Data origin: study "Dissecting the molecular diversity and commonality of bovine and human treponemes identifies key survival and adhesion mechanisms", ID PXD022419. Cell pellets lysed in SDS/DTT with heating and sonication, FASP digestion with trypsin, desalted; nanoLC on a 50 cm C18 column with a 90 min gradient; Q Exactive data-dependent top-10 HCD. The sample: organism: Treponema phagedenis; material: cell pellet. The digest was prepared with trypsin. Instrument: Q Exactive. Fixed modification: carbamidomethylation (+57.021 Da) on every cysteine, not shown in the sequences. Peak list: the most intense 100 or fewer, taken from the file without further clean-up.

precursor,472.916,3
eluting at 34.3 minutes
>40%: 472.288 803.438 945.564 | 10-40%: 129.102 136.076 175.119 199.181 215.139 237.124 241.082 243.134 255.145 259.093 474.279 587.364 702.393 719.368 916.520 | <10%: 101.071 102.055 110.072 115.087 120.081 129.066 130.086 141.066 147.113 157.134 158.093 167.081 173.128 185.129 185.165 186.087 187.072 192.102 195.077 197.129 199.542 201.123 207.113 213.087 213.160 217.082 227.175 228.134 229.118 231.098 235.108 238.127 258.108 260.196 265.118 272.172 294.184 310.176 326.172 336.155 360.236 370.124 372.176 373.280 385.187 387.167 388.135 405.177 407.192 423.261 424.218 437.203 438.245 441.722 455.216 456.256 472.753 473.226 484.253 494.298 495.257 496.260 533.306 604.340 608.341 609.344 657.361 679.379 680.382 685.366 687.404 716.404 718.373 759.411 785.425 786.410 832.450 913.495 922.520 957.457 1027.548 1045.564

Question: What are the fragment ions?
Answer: 803.438 -> y7+, 215.139 -> a2+, 587.364 -> y5+, 916.520 -> y8+, 702.393 -> y6+, 175.119 -> y1+, 243.134 -> b2+, 102.055 -> immonium E, 360.236 -> y3+, 1045.564 -> y9+, 1027.548 -> y9-H2O+, 786.410 -> y7-NH3+, 388.135 -> int(EEE), 294.184 -> y5++, 370.124 -> int(EEE-H2O), 685.366 -> y6-NH3+, 158.093 -> y1-NH3+, 372.176 -> b3+, 785.425 -> y7-H2O+, 473.226 -> int(EEIT)

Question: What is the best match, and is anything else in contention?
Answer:
1. LEEEITDLNGKR - firm, 99%
Another precursor seems to contribute: TYAIANYK/2 at m/z 472.25, with 147.113 -> y1+, 265.118 -> b2+, 310.176 -> y2+, 336.155 -> b3+, 424.218 -> y3+, 495.257 -> y4+, 608.341 -> y5+, 679.379 -> y6+